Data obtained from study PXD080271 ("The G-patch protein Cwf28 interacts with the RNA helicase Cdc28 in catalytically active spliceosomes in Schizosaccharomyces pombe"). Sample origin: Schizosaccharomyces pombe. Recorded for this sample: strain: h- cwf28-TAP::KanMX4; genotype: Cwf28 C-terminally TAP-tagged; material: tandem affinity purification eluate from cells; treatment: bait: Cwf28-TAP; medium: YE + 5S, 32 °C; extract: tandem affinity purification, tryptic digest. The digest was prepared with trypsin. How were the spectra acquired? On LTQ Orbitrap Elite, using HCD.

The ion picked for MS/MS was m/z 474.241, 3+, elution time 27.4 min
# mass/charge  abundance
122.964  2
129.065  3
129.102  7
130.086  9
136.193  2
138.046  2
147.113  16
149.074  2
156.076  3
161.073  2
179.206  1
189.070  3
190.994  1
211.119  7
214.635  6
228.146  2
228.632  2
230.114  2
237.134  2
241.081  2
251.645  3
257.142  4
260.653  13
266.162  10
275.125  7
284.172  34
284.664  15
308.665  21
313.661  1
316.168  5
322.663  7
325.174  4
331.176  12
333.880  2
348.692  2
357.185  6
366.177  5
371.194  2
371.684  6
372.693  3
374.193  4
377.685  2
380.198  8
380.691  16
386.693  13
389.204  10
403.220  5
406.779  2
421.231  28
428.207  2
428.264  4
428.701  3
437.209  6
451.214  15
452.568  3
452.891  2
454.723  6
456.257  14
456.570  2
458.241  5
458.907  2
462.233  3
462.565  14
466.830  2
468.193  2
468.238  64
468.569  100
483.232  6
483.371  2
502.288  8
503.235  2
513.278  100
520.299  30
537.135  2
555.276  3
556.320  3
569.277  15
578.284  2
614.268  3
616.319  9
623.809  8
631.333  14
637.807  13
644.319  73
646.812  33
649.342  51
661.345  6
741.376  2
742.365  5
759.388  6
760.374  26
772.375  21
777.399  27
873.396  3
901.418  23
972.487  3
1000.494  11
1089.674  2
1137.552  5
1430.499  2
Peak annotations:
147.113	y1 +K
284.172	y2 +H
421.231	y3 +H
211.119	y3++
520.299	y4 +V
260.653	y4++
649.342	y5 +E
325.174	y5++
777.399	y6 +Q
389.204	y6++
454.723	y7++ +M
483.232	y8++ +G
228.146	b2 +AR
357.185	b3 +E
456.257	b4 +V
228.632	b4++
513.278	b5 +G
257.142	b5++
644.319	b6 +M
322.663	b6++
772.375	b7 +Q
386.693	b7++
901.418	b8 +E
451.214	b8++
1000.494	b9 +V
1137.552	b10 +H
569.277	b10++
637.807	b11++ +H
129.102	y1-H2O
130.086	y1-NH3
266.162	y2-H2O
403.220	y3-H2O
502.288	y4-H2O
631.333	y5-H2O
316.168	y5-H2O++
759.388	y6-H2O
760.374	y6-NH3
380.198	y6-H2O++
380.691	y6-NH3++
313.661	b6-H2O++
377.685	b7-H2O++
428.264	a4
616.319	a6
972.487	a9
468.238	p-H2O+++
468.569	p-NH3+++
161.073	int GM-CO
189.070	int GM
237.134	int VH
275.125	int HH
366.177	int EVH
374.193	int VHH
503.235	int EVHH
Proposed sequence: AREVGMQEVHHK
Confidence: 99%
Competing matches: -
Modifications: none; Elemental formula: C59H97N21O18S; Theoretical neutral mass: 1419.7041 Da; Matched intensity: 80%; Bond coverage: 10 of 11; Measured neutral mass: 1419.701 Da; Stretches of unproven order: A1-R2